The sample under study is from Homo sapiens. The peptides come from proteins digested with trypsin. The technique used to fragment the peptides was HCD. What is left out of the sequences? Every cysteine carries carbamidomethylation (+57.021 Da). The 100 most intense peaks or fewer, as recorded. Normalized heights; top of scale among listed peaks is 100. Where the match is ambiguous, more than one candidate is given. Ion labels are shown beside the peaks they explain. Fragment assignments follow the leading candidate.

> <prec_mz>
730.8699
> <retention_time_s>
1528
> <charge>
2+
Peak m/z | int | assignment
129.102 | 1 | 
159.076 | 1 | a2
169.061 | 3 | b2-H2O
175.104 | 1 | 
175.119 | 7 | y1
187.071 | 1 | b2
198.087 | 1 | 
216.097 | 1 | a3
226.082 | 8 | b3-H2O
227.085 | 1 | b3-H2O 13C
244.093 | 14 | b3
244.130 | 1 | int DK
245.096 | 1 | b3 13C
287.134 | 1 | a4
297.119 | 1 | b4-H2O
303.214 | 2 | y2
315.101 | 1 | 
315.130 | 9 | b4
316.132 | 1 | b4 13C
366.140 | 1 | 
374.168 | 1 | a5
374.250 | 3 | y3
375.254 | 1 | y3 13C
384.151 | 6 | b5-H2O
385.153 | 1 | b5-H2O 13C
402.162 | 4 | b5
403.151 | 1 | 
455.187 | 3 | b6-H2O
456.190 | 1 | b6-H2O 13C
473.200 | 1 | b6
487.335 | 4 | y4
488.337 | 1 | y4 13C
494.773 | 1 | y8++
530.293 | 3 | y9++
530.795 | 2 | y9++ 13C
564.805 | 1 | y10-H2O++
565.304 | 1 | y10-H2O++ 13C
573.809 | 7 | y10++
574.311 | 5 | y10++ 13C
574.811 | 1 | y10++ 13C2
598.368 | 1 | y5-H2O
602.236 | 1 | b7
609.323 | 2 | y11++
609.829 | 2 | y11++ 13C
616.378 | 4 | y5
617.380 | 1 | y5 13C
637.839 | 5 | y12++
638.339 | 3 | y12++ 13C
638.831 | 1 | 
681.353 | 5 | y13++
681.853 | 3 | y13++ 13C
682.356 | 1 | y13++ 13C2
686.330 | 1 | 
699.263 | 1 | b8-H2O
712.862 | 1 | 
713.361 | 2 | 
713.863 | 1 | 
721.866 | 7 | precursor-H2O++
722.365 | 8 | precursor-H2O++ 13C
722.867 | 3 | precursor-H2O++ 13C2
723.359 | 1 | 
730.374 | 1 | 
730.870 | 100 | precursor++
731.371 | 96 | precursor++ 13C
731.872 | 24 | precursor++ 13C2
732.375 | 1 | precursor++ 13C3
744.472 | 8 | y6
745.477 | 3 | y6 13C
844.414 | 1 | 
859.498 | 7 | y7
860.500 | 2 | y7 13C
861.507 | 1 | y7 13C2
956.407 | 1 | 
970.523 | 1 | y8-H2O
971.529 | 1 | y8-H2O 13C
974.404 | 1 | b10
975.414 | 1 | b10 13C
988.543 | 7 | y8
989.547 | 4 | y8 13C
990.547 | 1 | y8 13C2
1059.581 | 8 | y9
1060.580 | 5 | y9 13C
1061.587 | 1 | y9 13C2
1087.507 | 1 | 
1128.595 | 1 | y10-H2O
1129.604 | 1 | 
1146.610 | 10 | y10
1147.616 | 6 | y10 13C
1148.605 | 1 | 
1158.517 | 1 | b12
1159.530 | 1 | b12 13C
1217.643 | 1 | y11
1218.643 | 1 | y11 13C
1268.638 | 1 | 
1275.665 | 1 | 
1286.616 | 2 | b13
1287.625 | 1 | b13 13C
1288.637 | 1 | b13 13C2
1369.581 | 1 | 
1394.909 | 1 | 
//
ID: [Acetyl]-GSGASAEDKELAKR
Chance of being right: 99%
Not ruled out: none
Matched intensity: 96% | Bond coverage: 13 of 13 | Order taken from the database: none